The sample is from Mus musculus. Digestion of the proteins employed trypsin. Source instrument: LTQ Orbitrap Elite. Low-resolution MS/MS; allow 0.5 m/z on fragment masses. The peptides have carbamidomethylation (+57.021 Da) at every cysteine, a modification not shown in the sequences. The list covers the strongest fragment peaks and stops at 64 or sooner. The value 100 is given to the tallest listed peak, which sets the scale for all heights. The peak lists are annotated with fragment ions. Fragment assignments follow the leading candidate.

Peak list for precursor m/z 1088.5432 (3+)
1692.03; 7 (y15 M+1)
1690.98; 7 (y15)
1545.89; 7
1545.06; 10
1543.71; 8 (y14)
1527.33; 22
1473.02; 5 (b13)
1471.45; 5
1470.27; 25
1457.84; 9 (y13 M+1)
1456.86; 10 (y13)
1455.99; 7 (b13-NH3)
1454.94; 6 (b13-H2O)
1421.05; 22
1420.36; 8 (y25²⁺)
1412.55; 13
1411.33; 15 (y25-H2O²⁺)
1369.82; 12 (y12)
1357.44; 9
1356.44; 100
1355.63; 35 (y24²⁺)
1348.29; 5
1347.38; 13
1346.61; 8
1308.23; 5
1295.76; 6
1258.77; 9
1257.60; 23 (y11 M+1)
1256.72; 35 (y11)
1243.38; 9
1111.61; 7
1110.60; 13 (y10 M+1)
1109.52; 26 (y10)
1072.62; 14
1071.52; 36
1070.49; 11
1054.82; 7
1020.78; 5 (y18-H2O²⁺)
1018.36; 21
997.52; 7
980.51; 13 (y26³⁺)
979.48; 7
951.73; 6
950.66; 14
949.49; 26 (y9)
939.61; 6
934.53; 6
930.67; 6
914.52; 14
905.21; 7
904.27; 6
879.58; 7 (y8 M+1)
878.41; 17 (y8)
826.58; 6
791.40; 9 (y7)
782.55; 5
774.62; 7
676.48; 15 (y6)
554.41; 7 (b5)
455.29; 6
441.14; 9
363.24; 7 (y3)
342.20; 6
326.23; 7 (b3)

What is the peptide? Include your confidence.
VLIVEPEGIKQEHTFSSLFCASDAEISEK
Conf.: confident
Competing matches: none

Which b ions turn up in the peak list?
b3, b5 and b13.

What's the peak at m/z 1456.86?
The identity of the m/z 1456.86 peak is y13: the last 13 residues (SLFCASDAEISEK), charge 1+.